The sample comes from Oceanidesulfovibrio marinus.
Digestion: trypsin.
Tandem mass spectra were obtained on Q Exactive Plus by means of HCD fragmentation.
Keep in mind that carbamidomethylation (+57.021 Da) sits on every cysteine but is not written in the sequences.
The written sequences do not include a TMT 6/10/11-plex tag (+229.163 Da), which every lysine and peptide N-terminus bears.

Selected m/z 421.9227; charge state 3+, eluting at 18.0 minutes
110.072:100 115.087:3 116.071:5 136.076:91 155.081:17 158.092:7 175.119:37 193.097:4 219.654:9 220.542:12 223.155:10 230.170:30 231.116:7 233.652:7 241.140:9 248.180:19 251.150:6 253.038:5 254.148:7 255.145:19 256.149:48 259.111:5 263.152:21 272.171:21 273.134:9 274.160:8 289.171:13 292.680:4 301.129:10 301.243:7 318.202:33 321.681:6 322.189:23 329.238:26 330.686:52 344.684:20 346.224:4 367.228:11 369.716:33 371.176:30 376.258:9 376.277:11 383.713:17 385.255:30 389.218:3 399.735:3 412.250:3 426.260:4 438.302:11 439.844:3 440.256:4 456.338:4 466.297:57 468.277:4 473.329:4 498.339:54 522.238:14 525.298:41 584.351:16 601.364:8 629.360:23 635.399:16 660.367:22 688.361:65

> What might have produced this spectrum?
VHYHIIPR
Estimated confidence: 99%
Alternative assignments: none found

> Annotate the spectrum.
m/z 175.12: y_1
m/z 272.17: y_2
m/z 385.26: y_3
m/z 498.34: y_4
m/z 635.40: y_5
m/z 318.20: y_5^2+
m/z 399.74: y_6^2+
m/z 329.24: b_1
m/z 466.30: b_2
m/z 233.65: b_2^2+
m/z 629.36: b_3
m/z 383.71: b_4^2+
m/z 440.26: b_5^2+
m/z 158.09: y_1-17
m/z 255.15: y_2-17
m/z 301.24: a_1
m/z 438.30: a_2
m/z 601.36: a_3
m/z 223.16: int. HI-28
m/z 251.15: int. HI
m/z 273.13: int. HY-28
m/z 301.13: int. HY
m/z 110.07: imm. H
m/z 136.08: imm. Y
m/z 230.17: whole tag

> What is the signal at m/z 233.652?
The peak at m/z 233.652 is assigned to b_2^2+, which represents the first 2 residues (VH), charge 2+.

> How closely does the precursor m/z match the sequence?
Calculated m/z: 421.9223; error: +1.0 ppm.

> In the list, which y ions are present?
y1, y2, y3, y4, y5 and y6.

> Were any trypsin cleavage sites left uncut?
It has none.